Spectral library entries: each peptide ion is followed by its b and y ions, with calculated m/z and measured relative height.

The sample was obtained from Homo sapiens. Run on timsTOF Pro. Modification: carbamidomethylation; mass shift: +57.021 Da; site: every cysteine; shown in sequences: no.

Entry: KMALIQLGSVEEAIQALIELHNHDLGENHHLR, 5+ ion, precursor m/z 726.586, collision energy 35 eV
260.143	29	b2
281.664	31	y4²⁺
288.203	39	y2
338.686	66	y5²⁺
399.749	18	b7²⁺
425.262	30	y3
428.260	10	b8²⁺
444.264	56	b4
488.260	100	y8²⁺
521.310	30	b10²⁺
545.773	38	y9²⁺
557.348	89	b5
562.321	36	y4
585.831	53	b11²⁺
614.302	44	y10²⁺
650.352	82	b12²⁺
671.324	89	y11²⁺
676.364	7	y5
685.407	98	b6
685.871	21	b13²⁺
739.853	73	y12²⁺
742.413	39	b14²⁺
796.395	36	y13²⁺
798.491	21	b7
805.406	16	y6
855.512	33	b8
860.917	74	y14²⁺
862.428	21	y7
917.459	41	y15²⁺
942.544	15	b9
974.001	73	y16²⁺
975.512	9	y8
1009.519	19	y17²⁺
1041.613	9	b10
1073.549	33	y18²⁺
1090.539	7	y9
1130.091	32	y19²⁺
1165.609	41	y20²⁺
1170.655	7	b11
1227.598	41	y10
1230.130	34	y21²⁺
1294.652	16	y22²⁺
1299.698	33	b12
1341.641	26	y11

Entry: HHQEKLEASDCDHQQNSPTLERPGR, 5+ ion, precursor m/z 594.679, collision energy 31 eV
275.125	55	b2
330.664	44	b5²⁺
387.206	47	b6²⁺
451.728	33	b7²⁺
463.264	100	y8²⁺
506.780	47	y9²⁺
532.226	21	b4
563.802	43	y10²⁺
627.831	47	y11²⁺
660.321	34	b5
691.860	42	y12²⁺
760.390	17	y13²⁺
1098.988	18	y19²⁺

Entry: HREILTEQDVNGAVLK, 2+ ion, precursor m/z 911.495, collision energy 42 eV
260.197	100	y2
359.265	64	y3
601.367	48	y6
649.378	42	b5
700.435	47	y7
1007.527	31	b8
1072.563	14	y10
1122.554	27	b9
1173.611	67	y11
1463.724	28	b13

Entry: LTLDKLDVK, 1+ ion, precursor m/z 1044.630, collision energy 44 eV
443.250	33	b4
474.292	40	y4
571.345	9	b5
602.387	100	y5
684.429	37	b6
717.414	48	y6
799.456	47	b7
898.524	36	b8
931.546	17	y8

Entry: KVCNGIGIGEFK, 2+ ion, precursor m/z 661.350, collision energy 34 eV
294.181	12	y2
480.245	100	y4
593.329	17	y5
650.351	38	y6
729.371	57	b7
820.456	12	y8
899.477	63	b9
1094.530	83	y10

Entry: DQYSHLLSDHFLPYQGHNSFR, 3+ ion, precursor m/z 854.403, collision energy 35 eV
244.093	93	b2
407.156	23	b3
423.204	100	y7²⁺
494.188	54	b4
553.262	69	y9²⁺
598.770	67	b10²⁺
609.804	51	y10²⁺
631.247	60	b5
660.321	28	y5
672.304	67	b11²⁺
683.339	36	y11²⁺
717.343	32	y6
728.846	90	b12²⁺
777.373	47	b13²⁺
845.401	28	y7
857.415	11	b7
922.934	57	b15²⁺
1008.465	23	y8
1078.027	42	y18²⁺
1105.517	10	y9
1159.559	83	y19²⁺

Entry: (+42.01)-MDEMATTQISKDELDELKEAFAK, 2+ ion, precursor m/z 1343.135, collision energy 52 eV
365.218	62	y3
418.128	97	b3
436.255	100	y4
549.168	38	b4
565.298	88	y5
620.205	46	b5
693.393	74	y6
721.253	15	b6
806.477	37	y7
935.520	49	y8
950.359	15	b8
1063.443	37	b9
1407.700	49	y12
1522.640	15	b13